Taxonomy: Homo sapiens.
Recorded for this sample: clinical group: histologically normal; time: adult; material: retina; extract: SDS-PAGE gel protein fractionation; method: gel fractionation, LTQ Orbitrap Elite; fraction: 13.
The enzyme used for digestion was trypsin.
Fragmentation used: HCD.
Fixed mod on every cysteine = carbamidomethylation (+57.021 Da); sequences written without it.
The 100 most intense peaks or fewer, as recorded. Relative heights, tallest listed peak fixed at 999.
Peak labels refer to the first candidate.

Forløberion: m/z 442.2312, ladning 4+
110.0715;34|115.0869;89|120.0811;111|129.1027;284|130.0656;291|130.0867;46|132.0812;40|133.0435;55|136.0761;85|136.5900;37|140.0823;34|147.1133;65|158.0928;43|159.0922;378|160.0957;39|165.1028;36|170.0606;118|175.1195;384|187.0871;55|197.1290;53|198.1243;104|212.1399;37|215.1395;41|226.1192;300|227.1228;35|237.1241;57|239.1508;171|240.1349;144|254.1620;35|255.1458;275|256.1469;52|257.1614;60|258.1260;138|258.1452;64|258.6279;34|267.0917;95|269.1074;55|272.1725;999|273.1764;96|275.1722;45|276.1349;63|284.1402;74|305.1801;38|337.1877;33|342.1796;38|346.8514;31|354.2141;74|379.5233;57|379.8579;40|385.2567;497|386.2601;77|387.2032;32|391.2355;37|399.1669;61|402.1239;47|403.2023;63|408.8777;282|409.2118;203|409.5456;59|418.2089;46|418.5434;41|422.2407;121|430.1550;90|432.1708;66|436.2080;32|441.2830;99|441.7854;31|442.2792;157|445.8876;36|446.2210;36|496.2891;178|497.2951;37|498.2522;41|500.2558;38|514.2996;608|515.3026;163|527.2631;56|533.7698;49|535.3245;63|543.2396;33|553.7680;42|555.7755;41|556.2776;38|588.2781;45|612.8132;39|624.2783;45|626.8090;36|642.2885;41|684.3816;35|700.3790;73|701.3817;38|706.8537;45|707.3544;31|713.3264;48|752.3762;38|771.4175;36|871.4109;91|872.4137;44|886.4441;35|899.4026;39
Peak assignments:
y2+ 272.17
y4+ 514.30
y3+ 385.26
y1+ 175.12
W immonium 159.09
b2+ 226.12
y2-NH3+ 255.15
y4-H2O+ 496.29
y4+ isotope 515.30
internal AW 258.13
a2+ 198.12
y2+ isotope 273.18
y3+ isotope 386.26
internal PW 284.14
b3+ 354.21
y5+ 700.38
internal PWD 399.17
internal QK 257.16
internal KPWD 527.26
internal PW-CO 256.15
b9++ 533.77
internal PWDKDA 713.33
b10+++ 418.21
y11++ 706.85
y1-NH3+ 158.09
b8++ 498.25
internal PWDKD 642.29
b10+++ isotope 418.54
W immonium isotope 160.10
y5-NH3++ 342.18
y5+ isotope 701.38
b6+ 752.38
y4-H2O+ isotope 497.30
y2++ 136.59
y6+ 771.42
b10++ 626.81
b2+ isotope 227.12
y7+ 886.44
y2-H2O+ 254.16
b3-NH3+ 337.19
y11++ isotope 707.35
Best candidate: PQKPWDKDAWEIPR (0.99)
Calculated mass: 1764.8948 Da
Mass error: +0.5 ppm
Matched intensity: 56%
Protein: Tyrosine-protein kinase Lyn (LYN, P07948)
Protein's organism: Homo sapiens
Neutral mass: 1764.896 Da